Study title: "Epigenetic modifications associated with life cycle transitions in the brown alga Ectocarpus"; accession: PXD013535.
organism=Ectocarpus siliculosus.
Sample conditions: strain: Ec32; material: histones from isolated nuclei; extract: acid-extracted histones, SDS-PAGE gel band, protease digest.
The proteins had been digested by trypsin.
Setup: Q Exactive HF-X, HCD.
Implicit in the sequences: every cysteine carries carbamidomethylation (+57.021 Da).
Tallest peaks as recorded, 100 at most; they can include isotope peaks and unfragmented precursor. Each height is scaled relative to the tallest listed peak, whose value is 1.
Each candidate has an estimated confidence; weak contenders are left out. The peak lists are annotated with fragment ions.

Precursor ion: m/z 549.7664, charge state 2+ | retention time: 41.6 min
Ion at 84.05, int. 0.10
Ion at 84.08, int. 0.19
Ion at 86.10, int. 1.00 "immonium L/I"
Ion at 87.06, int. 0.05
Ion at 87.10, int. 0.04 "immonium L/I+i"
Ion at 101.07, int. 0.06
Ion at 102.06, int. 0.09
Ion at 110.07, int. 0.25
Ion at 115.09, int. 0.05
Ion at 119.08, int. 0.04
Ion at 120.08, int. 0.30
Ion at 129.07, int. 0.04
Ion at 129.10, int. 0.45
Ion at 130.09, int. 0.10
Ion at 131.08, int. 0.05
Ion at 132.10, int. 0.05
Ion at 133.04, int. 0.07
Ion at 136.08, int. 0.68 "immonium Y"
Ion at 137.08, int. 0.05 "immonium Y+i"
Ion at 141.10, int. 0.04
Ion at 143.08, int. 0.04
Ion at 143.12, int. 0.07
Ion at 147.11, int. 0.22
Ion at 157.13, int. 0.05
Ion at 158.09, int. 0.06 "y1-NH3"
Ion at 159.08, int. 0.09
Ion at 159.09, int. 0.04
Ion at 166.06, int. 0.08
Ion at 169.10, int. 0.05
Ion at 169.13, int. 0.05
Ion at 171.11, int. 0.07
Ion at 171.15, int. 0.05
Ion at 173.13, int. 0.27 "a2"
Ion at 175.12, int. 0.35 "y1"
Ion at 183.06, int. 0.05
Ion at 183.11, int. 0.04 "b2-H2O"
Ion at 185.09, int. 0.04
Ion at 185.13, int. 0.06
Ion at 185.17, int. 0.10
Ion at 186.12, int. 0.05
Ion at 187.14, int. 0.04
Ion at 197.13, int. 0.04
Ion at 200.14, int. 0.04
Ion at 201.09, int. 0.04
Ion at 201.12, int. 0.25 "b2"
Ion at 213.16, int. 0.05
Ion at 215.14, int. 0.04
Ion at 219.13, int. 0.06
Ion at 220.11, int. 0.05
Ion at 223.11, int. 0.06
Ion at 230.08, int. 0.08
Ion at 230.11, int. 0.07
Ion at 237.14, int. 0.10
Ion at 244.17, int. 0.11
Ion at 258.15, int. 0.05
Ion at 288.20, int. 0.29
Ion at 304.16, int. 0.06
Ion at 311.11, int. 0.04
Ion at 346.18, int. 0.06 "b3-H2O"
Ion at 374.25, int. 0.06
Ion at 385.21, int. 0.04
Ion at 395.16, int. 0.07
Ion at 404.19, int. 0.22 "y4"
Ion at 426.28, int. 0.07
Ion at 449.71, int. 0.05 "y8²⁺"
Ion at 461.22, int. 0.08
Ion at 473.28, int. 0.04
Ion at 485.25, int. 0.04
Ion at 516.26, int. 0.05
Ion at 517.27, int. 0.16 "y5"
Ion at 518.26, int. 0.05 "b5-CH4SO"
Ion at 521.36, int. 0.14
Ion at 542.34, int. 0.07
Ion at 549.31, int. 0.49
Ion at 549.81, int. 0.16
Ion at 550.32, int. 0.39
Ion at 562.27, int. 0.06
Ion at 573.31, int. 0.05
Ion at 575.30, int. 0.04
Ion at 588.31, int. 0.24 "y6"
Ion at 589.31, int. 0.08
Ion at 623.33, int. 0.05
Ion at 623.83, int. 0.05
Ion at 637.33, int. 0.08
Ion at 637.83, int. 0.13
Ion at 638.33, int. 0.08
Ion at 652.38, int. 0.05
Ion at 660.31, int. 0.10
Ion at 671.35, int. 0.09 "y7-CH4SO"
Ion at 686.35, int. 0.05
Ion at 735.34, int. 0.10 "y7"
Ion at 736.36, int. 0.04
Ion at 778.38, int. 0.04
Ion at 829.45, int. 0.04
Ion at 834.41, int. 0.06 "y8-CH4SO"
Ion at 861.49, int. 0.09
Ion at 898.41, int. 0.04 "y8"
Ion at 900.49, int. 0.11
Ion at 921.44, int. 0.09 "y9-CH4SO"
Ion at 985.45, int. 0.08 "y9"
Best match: ISYM(ox)ALGGDR
ID confidence: 99%
Competing matches: none found
Mods: oxidation on M4 | Theoretical neutral mass: 1097.5175 Da | Matched intensity: 36% | Cleavages seen: 7 of 9 | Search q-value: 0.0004 | Organism: Ectocarpus siliculosus | Observed mass: 1097.518 Da | Order not fixed by the main ion series: G7-D9